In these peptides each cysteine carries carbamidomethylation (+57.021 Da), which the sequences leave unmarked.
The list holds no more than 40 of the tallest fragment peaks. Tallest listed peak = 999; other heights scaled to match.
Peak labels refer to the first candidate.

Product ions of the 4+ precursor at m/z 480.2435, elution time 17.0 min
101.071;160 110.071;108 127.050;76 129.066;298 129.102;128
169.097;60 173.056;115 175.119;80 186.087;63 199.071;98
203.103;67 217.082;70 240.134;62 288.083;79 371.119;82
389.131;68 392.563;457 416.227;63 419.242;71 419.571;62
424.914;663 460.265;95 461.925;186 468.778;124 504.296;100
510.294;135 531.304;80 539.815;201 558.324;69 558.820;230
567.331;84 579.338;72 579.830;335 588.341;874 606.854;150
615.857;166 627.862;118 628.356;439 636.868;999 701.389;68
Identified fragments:
101.071  a2
129.066  b2
169.097  int. PA
173.056  int. GD
175.119  y1
186.087  b3
199.071  int. DT-18
217.082  int. DT
240.134  int. PAA
288.083  int. GDD
389.131  int. GDDT
392.563  y11^3
424.914  y12^3
460.265  y8-17^2
468.778  y8^2
504.296  y9^2
531.304  y10-17^2
539.815  y10^2
579.338  y11-18^2
579.830  y11-17^2
588.341  y11^2
627.862  y12-18^2
628.356  y12-17^2
636.868  y12^2
701.389  y13^2
Best match: GAGDDTEPPAAPARPRSPR
How sure: 0.99
Could also be: none close
Mods: none | Formula: C79H128N28O28 | Calculated mass: 1916.9453 Da | Measured neutral mass: 1916.945 Da | Order taken from the database: G1-A2, D4-T6, P12-P18

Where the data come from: Experimental condition: run type: standard. Fragmentation technique: HCD. These are synthetic peptides, not a digest.